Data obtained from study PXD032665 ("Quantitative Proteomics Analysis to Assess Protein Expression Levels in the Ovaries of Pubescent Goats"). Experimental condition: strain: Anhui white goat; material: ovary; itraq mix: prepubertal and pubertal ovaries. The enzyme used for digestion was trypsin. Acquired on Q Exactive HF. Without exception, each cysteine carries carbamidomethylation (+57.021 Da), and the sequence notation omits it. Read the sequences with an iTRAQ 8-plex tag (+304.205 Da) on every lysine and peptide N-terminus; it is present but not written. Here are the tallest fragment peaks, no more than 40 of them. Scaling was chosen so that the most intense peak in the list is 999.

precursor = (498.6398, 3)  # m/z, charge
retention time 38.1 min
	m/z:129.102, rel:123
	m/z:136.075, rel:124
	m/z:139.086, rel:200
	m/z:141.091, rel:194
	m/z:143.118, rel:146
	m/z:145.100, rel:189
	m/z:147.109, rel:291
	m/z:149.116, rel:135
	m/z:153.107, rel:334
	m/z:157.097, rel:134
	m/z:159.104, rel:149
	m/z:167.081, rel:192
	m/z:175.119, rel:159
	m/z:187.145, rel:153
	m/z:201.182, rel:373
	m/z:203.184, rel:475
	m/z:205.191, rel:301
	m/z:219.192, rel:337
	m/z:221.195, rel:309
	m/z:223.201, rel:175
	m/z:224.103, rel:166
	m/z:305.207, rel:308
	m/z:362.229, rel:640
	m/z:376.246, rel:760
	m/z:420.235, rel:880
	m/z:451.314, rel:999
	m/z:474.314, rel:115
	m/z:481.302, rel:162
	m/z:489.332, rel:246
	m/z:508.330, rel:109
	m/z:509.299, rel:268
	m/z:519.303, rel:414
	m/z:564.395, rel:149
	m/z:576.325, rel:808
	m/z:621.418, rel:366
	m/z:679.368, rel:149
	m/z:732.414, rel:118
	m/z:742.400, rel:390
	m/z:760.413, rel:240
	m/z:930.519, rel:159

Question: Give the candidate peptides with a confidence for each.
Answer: DVGPSLGLK (confidence 99%)

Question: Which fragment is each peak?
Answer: 305.21 [whole tag], 420.24 [b1], 451.31 [y1], 519.30 [b2], 564.40 [y2], 576.33 [b3], 621.42 [y3], 732.41 [a5], 742.40 [b5-H2O], 760.41 [b5], 930.52 [b7]

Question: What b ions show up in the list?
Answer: b1, b2, b3, b5 and b7.